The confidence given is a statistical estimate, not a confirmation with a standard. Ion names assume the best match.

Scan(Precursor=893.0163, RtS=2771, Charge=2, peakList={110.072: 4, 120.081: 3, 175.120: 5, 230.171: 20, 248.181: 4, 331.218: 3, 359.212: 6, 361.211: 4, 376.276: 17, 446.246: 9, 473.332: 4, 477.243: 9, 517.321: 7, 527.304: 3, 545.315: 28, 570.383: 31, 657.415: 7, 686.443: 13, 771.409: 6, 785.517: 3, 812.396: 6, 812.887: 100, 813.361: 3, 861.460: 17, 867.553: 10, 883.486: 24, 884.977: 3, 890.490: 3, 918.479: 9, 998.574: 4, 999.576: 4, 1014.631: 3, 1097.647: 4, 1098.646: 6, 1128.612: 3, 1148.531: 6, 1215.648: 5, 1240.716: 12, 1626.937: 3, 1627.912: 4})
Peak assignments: 120.081 (immonium F) | 230.171 (whole tag) | 331.218 (a1) | 359.212 (b1) | 376.276 (y1) | 446.246 (b2) | 473.332 (y2) | 517.321 (a3) | 527.304 (b3-H2O) | 545.315 (b3) | 570.383 (y3) | 657.415 (y4) | 771.409 (b5) | 867.553 (y6) | 890.490 (a6) | 918.479 (b6) | 1128.612 (b8) | 1215.648 (b9) | 1240.716 (y9)
Peptide: (tmt)-ESVPEFPLSPPK(tmt) 99%
PTMs: a TMT 6/10/11-plex tag on the N-terminus and a TMT 6/10/11-plex tag on K12; Calculated mass: 1784.0126 Da; Explained intensity: 44%; Backbone bonds with an ion: 9 of 11; Measured neutral mass: 1784.018 Da; Stretches of unproven order: P4-E5, P7-L8

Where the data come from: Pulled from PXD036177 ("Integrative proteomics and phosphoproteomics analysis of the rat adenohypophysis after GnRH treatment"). Biological source: Rattus norvegicus. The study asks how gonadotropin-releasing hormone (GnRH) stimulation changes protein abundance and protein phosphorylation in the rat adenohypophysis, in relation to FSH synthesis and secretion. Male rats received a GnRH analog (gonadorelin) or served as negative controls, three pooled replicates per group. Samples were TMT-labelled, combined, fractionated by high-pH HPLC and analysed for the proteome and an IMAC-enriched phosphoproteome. Sample details: material: adenohypophysis; multiplexed conditions: negative control and GnRH (gonadorelin) treated. Proteolytic enzyme: trypsin. Acquisition details: instrument Q Exactive HF, fragmentation HCD.